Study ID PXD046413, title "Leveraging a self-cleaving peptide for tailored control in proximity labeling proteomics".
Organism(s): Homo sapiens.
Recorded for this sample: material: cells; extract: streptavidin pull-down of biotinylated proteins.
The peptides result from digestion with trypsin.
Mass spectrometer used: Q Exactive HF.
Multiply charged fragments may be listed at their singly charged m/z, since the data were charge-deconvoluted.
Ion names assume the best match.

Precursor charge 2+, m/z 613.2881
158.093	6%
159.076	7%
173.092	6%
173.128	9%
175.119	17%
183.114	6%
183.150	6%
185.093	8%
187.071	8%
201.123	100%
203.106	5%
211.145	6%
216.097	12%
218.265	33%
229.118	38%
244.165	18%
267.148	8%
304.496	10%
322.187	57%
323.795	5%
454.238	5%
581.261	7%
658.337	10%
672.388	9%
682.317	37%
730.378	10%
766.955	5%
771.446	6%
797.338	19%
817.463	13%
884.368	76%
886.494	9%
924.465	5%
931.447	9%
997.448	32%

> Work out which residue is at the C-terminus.
Arginine, written R.

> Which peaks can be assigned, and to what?
158.093 -> y1-NH3, 175.119 -> y1, 201.123 -> a2, 229.118 -> b2, 322.187 -> y2, 581.261 -> y5, 682.317 -> y6, 797.338 -> y7, 884.368 -> y8, 997.448 -> y9

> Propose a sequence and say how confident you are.
DIISDTSGDFR (confidence 99%)